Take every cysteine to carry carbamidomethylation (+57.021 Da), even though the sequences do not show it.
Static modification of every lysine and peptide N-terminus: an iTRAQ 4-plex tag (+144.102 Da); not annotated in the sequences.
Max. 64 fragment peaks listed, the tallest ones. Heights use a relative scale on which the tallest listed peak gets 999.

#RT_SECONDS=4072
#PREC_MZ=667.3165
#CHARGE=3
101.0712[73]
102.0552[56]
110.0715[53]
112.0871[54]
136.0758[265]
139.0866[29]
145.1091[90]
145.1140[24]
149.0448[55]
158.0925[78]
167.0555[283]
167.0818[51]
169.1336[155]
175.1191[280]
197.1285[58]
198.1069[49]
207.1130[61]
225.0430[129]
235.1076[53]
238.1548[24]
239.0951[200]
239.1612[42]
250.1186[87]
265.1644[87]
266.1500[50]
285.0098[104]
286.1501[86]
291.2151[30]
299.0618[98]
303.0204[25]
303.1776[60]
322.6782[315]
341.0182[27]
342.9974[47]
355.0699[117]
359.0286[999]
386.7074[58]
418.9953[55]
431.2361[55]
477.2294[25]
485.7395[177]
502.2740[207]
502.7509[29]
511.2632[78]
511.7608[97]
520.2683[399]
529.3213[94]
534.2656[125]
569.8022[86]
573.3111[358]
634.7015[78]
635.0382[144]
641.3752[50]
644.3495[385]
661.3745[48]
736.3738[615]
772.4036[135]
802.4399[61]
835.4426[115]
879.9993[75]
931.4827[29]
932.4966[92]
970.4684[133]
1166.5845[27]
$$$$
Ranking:
1) RLDDQES[Phospho]PVYAAQQR, very strong
Theoretical neutral mass: 1998.9282 Da
Explained intensity: 53%
Cleavages seen: 11 of 14
Source protein: Paired amphipathic helix protein Sin3a (Sin3a, Q60520)
Location: 4-18
Protein's organism: Mus musculus
Stretches of unproven order: R1-D3, E6-S7
Marked peaks:
- 101.07: Q immonium
- 102.06: E immonium
- 112.09: R-NH3 immonium
- 136.08: Y immonium
- 145.11: intact tag
- 158.09: y1-NH3
- 169.13: PV-CO internal
- 175.12: y1
- 197.13: PV internal
- 207.11: YA-CO internal
- 235.11: YA internal
- 265.16: b3++
- 286.15: y2-NH3
- 303.18: y2
- 322.68: b4++
- 386.71: b5++
- 431.24: y3
- 485.74: b7-H3PO4++
- 502.27: y4
- 529.32: b3
- 534.27: b8-H3PO4++
- 573.31: y5
- 644.35: b4
- 736.37: y6
- 772.40: b5
- 835.44: y7
- 932.50: y8
- 970.47: b7-H3PO4
- 1166.58: b9-H3PO4

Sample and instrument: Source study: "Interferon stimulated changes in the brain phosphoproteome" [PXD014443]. The material is from Mus musculus. Experimental condition: material: primary astrocytes; extract: singly phosphorylated peptides; fraction: 2. Cleavage enzyme: trypsin. Instrument | Q Exactive.